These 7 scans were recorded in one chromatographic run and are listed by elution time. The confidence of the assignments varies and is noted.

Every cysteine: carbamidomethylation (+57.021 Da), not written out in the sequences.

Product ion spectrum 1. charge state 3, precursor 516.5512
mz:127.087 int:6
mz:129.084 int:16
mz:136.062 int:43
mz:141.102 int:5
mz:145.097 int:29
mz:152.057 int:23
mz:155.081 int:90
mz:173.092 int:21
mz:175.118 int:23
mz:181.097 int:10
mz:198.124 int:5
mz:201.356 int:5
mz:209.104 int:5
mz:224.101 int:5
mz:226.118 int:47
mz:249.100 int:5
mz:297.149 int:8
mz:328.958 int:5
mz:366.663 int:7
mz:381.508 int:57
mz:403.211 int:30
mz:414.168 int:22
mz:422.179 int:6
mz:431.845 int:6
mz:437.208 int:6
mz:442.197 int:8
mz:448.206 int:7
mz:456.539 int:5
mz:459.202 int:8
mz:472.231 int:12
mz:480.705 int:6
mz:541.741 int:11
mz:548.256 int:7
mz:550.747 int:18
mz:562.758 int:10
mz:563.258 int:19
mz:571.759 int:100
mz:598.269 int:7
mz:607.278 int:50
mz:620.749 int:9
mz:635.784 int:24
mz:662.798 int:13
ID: unidentified
Precursor neutral mass: 1546.632 Da

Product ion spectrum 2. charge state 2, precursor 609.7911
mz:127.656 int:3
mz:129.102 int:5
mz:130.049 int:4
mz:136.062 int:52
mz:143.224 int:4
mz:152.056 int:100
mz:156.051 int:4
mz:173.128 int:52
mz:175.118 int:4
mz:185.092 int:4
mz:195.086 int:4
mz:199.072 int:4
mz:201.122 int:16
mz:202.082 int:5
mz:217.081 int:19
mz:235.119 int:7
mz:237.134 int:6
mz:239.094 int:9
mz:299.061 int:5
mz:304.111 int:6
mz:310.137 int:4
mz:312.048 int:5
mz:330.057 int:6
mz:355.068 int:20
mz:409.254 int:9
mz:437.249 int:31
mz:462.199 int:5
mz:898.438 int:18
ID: unassigned
Precursor neutral mass: 1217.568 Da

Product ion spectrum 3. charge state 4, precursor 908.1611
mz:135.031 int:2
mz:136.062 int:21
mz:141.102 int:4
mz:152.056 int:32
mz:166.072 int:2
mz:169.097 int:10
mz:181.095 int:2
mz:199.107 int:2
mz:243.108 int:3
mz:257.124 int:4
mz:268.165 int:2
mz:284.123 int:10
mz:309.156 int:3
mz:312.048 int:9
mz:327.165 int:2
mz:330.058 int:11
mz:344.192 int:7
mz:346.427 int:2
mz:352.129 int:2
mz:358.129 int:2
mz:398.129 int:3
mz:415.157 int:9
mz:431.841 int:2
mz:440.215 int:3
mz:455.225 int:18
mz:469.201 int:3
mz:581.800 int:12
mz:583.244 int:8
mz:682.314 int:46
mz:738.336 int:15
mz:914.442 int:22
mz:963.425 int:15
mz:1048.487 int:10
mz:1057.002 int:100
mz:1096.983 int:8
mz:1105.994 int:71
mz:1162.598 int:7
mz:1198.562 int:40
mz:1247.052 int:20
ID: GGQGDPAVPTQQPADPSTPEQQNS(+79.97)PSGSEQFVRR
Confidence: uncertain, 60%
Precursor neutral mass: 3628.615 Da
Explained peaks: PA-28 internal (141.102), PA internal (169.097), PT-18 internal (181.095), PT internal (199.107), b3 (243.108), QQ internal (257.124), PAV internal (268.165), DPA internal (284.123), PTQ-18 internal (309.156), PTQ internal (327.165), b5-17 (398.129), b5 (415.157), PTQQ internal (455.225), y10^2 (581.800), b7 (583.244), b8 (682.314), y16-98^2 (914.442), y16^2 (963.425), y19-98^2 (1057.002), y19-18^2 (1096.983), y19^2 (1105.994), y10 (1162.598), y22-98^2 (1198.562)

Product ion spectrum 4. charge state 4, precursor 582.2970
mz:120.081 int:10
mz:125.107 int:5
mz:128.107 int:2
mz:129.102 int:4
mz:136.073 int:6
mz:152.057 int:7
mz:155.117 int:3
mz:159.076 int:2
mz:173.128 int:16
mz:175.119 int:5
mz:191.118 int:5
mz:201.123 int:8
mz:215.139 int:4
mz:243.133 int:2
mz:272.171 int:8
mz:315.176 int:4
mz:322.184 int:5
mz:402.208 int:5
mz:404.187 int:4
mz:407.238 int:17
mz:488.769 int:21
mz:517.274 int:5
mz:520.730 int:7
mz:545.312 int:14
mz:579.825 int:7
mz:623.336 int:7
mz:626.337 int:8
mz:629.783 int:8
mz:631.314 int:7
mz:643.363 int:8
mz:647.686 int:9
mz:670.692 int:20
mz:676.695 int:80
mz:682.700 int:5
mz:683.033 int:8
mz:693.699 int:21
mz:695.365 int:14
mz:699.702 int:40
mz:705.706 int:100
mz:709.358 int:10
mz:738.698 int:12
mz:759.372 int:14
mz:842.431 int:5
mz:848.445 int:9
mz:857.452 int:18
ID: LSSARPGGLGSSS(+79.97)LYGLGASRPR
Confidence: favoured, 80%
Competing matches: LSSARPGGLGSS(+79.97)SLYGLGASRPR (outside chance, 15%)
Protein match: Keratin, type II cytoskeletal 7 (KRT7, P08729); Protein positions: 26-48; Precursor neutral mass: 2325.159 Da
Explained peaks, taking the likeliest candidate: Y immonium (136.073), a2 (173.128), y1 (175.119), b2 (201.123), y2 (272.171), SAR internal (315.176), y6^2 (322.184), SSAR internal (402.208), y8^2 (407.238), y9^2 (488.769), y10^2 (545.312), y11-98^2 (579.825), y12-98^2 (623.336), y6-17 (626.337), y6 (643.363), y14-98^2 (695.365), y21^3 (709.358), b19-98^2 (857.452)

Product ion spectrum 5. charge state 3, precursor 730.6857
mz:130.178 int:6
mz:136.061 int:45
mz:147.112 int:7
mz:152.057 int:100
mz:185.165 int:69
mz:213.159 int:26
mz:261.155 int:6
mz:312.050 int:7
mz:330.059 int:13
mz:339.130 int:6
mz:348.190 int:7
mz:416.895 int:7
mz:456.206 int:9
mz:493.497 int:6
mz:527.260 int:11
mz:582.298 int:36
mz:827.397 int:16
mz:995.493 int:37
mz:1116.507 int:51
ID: VLSASEVAALSS(+79.97)PASSAPHSGGK
Confidence: uncertain, 55%
Competing matches: VLSASEVAALS(+79.97)SPASSAPHSGGK (outside chance, 10%); VLS(+79.97)ASEVAALSSPASSAPHSGGK (outside chance, 10%); VLSAS(+79.97)EVAALSSPASSAPHSGGK (outside chance, 10%)
Protein match: Chromodomain-helicase-DNA-binding protein 8 (CHD8, Q9HCK8); Protein positions: 421-443; Precursor neutral mass: 2189.035 Da
Explained peaks, taking the likeliest candidate: y1 (147.112), a2 (185.165), b2 (213.159), y3 (261.155), y4 (348.190), y6 (582.298), y9 (827.397), y11 (995.493)

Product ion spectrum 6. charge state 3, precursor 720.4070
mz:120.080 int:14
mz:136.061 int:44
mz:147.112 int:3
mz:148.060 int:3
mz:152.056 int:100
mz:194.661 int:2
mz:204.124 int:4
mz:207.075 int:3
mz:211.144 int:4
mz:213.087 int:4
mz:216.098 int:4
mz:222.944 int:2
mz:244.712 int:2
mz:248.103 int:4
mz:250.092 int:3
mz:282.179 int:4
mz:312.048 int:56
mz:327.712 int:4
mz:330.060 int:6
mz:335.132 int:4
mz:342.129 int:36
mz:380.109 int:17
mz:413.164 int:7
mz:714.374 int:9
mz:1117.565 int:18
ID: no peptide assigned
Precursor neutral mass: 2158.199 Da

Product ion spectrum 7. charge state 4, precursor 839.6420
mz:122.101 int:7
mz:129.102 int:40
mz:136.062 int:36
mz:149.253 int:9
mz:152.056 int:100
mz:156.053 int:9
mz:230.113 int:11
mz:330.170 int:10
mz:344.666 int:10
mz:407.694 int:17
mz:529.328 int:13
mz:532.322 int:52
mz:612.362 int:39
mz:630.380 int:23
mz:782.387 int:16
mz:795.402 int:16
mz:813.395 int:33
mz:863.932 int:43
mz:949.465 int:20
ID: KTVSLTPS(+79.97)PTT(+79.97)QVETPDLVDHDNTSPLFR
Confidence: outside chance, 15%
Competing matches: KTVSLTPS(+79.97)PTTQVET(+79.97)PDLVDHDNTSPLFR (outside chance, 15%); KTVSLTPS(+79.97)PT(+79.97)TQVETPDLVDHDNTSPLFR (outside chance, 15%)
Precursor neutral mass: 3354.539 Da
Explained peaks, taking the likeliest candidate: b5 (529.328), y4 (532.322), b6-18 (612.362), b6 (630.380), y14^2 (813.395), y15^2 (863.932), y8 (949.465)

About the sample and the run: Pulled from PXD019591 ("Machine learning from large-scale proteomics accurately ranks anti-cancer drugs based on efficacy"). The sample comes from Homo sapiens. Sample conditions: material: cancer cell line. The protease used was trypsin. MS used: Q Exactive Plus.